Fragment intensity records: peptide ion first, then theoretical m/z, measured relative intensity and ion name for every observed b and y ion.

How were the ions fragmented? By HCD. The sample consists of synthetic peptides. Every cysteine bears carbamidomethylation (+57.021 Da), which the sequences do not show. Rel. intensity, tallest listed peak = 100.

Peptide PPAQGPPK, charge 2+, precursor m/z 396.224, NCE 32
147.113 : 10% "y1"
244.166 : 18% "y2"
266.150 : 4% "b3"
341.218 : 21% "y3"
347.698 : 41% "y7++"
394.208 : 5% "b4"
398.240 : 21% "y4"
451.230 : 76% "b5"
526.298 : 13% "y5"
548.283 : 5% "b6"
597.336 : 22% "y6"
694.388 : 100% "y7"

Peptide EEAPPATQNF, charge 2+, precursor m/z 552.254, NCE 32
166.086 : 100% "y1"
259.092 : 48% "b2"
280.129 : 45% "y2"
330.130 : 9% "b3"
595.272 : 34% "b6"
677.325 : 21% "y6"
696.320 : 19% "b7"
774.378 : 74% "y7"
824.378 : 18% "b8"

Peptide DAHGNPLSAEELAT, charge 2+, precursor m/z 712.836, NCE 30
120.066 : 16% "y1"
191.103 : 27% "y2"
304.187 : 3% "y3"
324.130 : 13% "b3"
353.169 : 4% "b7++"
381.152 : 7% "b4"
396.685 : 9% "b8++"
432.204 : 15% "b9++"
433.229 : 2% "y4"
495.195 : 49% "b5"
496.725 : 51% "b10++"
561.247 : 44% "b11++"
592.247 : 5% "b6"
617.789 : 7% "b12++"
653.307 : 3% "b13++"
705.331 : 47% "b7"
792.363 : 25% "b8"
863.401 : 28% "b9"
930.478 : 1% "y9"
992.443 : 32% "b10"
1121.486 : 100% "b11"
1234.570 : 17% "b12"
1305.607 : 1% "b13"

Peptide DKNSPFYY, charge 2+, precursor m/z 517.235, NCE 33
182.081 : 100% "y1"
223.106 : 2% "b4++"
244.129 : 6% "b2"
271.632 : 2% "b5++"
345.145 : 38% "y2"
358.172 : 6% "b3"
445.204 : 12% "b4"
542.257 : 6% "b5"
589.266 : 4% "y4"
689.325 : 23% "b6"
852.389 : 6% "b7"

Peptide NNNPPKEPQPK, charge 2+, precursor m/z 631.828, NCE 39
147.113 : 19% "y1"
229.093 : 60% "b2"
244.166 : 100% "y2"
343.136 : 18% "b3"
412.237 : 10% "y7++"
460.764 : 30% "y8++"
469.277 : 46% "y4"
598.320 : 4% "y5"
726.414 : 4% "y6"
794.379 : 3% "b7"
823.467 : 28% "y7"
920.520 : 55% "y8"
1019.490 : 3% "b9"

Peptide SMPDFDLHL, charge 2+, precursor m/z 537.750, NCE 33
132.102 : 7% "y1"
219.080 : 18% "b2"
269.161 : 88% "y2"
382.245 : 34% "y3"
428.714 : 100% "y7++"
497.272 : 11% "y4"
644.340 : 45% "y5"
759.367 : 69% "y6"
856.420 : 80% "y7"

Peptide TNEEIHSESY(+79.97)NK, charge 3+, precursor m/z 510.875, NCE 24
216.098 : 30% "b2"
345.140 : 3% "b3"
472.679 : 24% "y7++"
529.221 : 37% "y8++"
591.217 : 10% "y4"
593.742 : 17% "y9++"
658.264 : 100% "y10++"
715.285 : 62% "y11++"
807.292 : 19% "y6"

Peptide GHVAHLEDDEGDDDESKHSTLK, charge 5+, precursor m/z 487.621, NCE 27
147.113 : 8% "y1"
195.088 : 14% "b2"
294.156 : 5% "b3"
308.172 : 4% "b6++"
348.849 : 4% "y9+++"
372.693 : 6% "b7++"
387.191 : 14% "y10+++"
400.735 : 8% "y7++"
425.533 : 6% "y11+++"
430.206 : 10% "b8++"
444.541 : 8% "y12+++"
448.277 : 3% "y4"
465.256 : 6% "y8++"
487.720 : 100% "b9++"
502.252 : 7% "b5"
522.770 : 17% "y9++"
552.241 : 26% "b10++"
580.283 : 32% "y10++"
585.336 : 7% "y5"
637.797 : 15% "y11++"
666.307 : 31% "y12++"
744.379 : 4% "b7"